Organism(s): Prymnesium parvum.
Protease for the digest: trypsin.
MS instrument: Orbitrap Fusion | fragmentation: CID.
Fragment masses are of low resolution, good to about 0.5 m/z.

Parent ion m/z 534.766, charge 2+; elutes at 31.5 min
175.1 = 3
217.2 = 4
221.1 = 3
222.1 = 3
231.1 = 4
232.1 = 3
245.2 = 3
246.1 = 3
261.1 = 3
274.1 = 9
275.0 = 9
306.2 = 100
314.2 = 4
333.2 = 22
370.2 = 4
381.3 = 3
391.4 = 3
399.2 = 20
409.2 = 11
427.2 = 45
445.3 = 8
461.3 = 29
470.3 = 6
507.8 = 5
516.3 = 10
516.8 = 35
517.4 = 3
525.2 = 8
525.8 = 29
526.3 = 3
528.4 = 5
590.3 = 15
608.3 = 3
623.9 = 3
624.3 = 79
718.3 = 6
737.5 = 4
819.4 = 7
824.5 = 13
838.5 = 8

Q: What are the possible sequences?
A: ETTIYQTGR
How sure: very high, 99%

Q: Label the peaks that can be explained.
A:
y1 175.1
b3-H2O 314.2
y3 333.2
b4-H2O 427.2
b4 445.3
y4 461.3
y8++ 470.3
parent-H2O++ 525.8
b5-H2O 590.3
b5 608.3
y5 624.3
b6-H2O 718.3
y6 737.5
b7-H2O 819.4
y7 838.5

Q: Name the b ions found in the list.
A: b4 and b5.

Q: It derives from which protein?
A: Lipocalin/cytosolic fatty-acid binding domain-containing protein (AB1Y20_011068, A0AB34IN92), residues 64 to 72.

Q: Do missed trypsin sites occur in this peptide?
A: Zero missed sites.

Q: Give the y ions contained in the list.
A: y1, y3, y4, y5, y6, y7 and y8.